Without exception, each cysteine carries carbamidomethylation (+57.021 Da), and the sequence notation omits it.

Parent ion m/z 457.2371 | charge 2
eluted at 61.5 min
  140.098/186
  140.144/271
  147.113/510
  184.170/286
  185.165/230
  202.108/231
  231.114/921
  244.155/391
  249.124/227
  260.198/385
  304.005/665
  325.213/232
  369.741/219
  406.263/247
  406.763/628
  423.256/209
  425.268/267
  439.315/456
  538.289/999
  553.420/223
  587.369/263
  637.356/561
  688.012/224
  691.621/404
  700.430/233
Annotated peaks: 147.113 -> y1 +K, 260.198 -> y2 +L, 423.256 -> y3 +Y, 538.289 -> y4 +D, 637.356 -> y5 +V, 249.124 -> a2
Leading candidate: EFVDYLK, probability 99%
Mass error: +0.4 ppm | Share of listed intensity explained: 31% | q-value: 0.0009 | Protein match: Mitochondrial inner membrane m-AAA protease component paraplegin (spg7, E7F2S4) | Residues: 314-320 | Organism: Danio rerio | Order not fixed by the main ion series: E1-F2

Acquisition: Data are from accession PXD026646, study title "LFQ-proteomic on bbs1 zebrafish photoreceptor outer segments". The sample comes from Danio rerio. Sample conditions: material: photoreceptor outer segments (retina); genotype: bbs1 knockout; time: adult, 5 months; extract: sucrose gradient enriched outer segments. Proteolytic enzyme: trypsin. The peptide ions were fragmented by HCD; the mass spectrometer was Q Exactive HF.